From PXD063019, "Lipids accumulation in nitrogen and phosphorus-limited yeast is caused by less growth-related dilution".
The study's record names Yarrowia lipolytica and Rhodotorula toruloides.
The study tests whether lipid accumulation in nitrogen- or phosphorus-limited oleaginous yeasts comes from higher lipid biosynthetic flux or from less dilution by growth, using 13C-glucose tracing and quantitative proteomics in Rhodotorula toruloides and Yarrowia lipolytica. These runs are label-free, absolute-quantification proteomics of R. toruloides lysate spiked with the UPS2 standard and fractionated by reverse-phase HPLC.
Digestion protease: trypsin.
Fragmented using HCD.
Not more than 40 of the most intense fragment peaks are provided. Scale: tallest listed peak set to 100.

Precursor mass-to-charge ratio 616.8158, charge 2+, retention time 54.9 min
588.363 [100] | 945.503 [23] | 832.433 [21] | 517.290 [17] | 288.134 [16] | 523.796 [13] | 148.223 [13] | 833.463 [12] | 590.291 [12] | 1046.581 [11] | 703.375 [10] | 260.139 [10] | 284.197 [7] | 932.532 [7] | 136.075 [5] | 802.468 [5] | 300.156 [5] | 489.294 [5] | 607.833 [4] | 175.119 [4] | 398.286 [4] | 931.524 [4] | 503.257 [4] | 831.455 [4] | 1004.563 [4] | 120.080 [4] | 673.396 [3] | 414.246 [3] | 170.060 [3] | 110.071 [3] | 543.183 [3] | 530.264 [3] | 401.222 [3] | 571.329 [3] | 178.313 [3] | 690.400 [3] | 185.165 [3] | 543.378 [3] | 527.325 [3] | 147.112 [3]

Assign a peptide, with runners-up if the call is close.
TWIEISGSSPR
Probability: 99%

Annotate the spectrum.
y1 +R 175.12 | y5 503.26 | y6 +S 590.29 | y7 +I 703.38 | y9 +IE 945.50 | b2 +TW 288.13 | b3 +I 401.22 | b4 +E 530.26 | a2 260.14

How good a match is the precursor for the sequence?
From the calculated m/z, 616.8171, an error of -2.2 ppm follows.

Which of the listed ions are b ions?
b2, b3 and b4.

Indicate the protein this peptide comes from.
Protein transport protein SEC61 subunit alpha (SEC61, P78979, Yarrowia lipolytica), residues 378 to 388 (other genes whose proteins hold it: 3).